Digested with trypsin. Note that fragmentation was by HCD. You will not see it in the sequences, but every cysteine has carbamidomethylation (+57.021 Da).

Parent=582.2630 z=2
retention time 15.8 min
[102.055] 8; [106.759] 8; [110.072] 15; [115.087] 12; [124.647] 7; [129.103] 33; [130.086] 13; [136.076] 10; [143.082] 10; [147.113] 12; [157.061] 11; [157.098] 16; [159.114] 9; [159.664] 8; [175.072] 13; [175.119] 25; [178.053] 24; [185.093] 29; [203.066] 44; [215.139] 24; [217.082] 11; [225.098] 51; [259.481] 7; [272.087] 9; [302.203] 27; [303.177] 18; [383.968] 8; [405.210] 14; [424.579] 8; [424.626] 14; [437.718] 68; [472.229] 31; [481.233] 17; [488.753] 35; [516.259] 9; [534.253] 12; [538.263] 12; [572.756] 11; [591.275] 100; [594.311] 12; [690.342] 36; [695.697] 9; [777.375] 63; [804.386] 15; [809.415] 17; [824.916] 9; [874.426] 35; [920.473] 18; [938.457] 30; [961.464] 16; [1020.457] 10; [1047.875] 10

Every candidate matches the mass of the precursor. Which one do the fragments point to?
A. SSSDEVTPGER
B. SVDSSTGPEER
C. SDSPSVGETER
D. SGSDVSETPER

It's C: SDSPSVGETER. Tally of matched b and y ions: 2 for A, 1 for B, 11 for C and 1 for D.

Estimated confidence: confident
Identified fragments: {"Imm-E": 102.055, "VG-CO internal": 129.103, "VG internal": 157.098, "a2": 175.072, "y1": 175.119, "SP internal": 185.093, "b2": 203.066, "b3-H2O": 272.087, "y3": 405.210, "y8++": 437.718, "y9-H2O++": 472.229, "y9++": 481.233, "y4": 534.253, "y5": 591.275, "y6": 690.342, "y7": 777.375, "y8": 874.426, "y9": 961.464}